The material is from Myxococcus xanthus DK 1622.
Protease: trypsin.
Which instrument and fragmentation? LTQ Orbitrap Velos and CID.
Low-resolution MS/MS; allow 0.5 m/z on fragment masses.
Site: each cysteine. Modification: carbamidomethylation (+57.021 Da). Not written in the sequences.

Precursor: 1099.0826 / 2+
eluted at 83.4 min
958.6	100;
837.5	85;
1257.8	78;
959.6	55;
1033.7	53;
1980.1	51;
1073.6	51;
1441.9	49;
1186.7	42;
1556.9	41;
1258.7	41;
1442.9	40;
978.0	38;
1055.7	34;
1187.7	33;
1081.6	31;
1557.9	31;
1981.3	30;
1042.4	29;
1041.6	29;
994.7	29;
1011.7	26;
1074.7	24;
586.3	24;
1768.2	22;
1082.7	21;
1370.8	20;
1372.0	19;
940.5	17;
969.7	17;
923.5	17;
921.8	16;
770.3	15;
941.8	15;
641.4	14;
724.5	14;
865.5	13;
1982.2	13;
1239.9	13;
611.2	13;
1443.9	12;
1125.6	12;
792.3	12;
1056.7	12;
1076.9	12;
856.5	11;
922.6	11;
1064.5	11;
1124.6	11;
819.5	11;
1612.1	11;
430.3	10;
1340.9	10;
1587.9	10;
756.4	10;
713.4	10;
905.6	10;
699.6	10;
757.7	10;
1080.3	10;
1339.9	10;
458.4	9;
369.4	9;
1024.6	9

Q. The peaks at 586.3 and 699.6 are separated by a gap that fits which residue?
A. The gap comes to 113.3. The residue that fits is leucine or isoleucine (L/I), residue mass 113.1.

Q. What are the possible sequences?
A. DQIGNIDALALDTSAIRPDAK
ID confidence: confident
Also possible: none in contention

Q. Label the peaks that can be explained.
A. 430.3 y4, 586.3 y5, 641.4 b6, 699.6 y6, 756.4 b7, 922.6 b9-H2O, 923.5 b9-NH3, 940.5 b9, 958.6 y9, 959.6 y9 isotope, 978.0 y19^2, 1011.7 b10, 1041.6 y20^2, 1073.6 y10, 1074.7 y10 isotope, 1124.6 b11, 1186.7 y11, 1187.7 y11 isotope, 1257.8 y12, 1258.7 y12 isotope, 1370.8 y13, 1372.0 y13 isotope, 1441.9 y14, 1442.9 y14 isotope, 1556.9 y15, 1557.9 y15 isotope, 1980.1 b19, 1981.3 b19 isotope

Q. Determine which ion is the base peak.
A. Assignment for m/z 958.6: y9, i.e. the last 9 residues (TSAIRPDAK), charge 1+.

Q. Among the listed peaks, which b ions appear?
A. b6, b7, b9, b10, b11 and b19.

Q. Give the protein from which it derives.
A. Immunity MXAN-0049 protein domain-containing protein (MXAN_0049, Q1DG91), residues 132 to 152.